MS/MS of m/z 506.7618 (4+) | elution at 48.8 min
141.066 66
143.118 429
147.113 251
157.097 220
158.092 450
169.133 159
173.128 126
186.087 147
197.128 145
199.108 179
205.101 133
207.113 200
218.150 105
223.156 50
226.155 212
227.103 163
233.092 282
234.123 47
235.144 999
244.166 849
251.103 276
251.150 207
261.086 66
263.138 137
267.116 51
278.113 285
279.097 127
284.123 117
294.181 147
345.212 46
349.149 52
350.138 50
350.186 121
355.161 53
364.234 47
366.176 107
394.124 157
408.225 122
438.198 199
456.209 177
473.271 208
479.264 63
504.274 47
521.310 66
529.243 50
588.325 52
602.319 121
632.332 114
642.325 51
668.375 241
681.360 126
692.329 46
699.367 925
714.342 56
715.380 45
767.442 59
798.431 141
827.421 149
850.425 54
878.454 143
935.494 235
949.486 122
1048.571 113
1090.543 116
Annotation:
| m/z | ion |
|---|---|
| 147.113 | y1 +K |
| 244.166 | y2 +P |
| 345.212 | y3 +T |
| 473.271 | y5 +GA |
| 602.319 | y6 +E |
| 699.367 | y7 +P |
| 350.186 | y7^2+ |
| 798.431 | y8 +V |
| 935.494 | y9 +H |
| 1048.571 | y10 +L |
| 642.325 | y17^3+ |
| 263.138 | b2 +VY |
| 226.155 | y2-H2O |
| 681.360 | y7-H2O |
| 235.144 | a2 |
| 284.123 | internal PEG |
| 349.149 | internal YNA |
| 355.161 | internal PEGA |
| 364.234 | internal LHL |
| 366.176 | internal DLH |
| 456.209 | internal PEGAT |
| 479.264 | internal DLHL |
| 529.243 | internal YDLH |
Best match: VYNAYDLHLHVPEGATPK
Assignment confidence: very strong, 99%
Mods: none
Theoretical neutral mass: 2023.0163 Da
Precursor mass error: +0.9 ppm
Matched intensity: 47%
Bond coverage: 11 of 17
Species: Helicobacter pylori

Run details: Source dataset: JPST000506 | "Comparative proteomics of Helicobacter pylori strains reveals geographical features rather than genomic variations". Proteolysis: trypsin.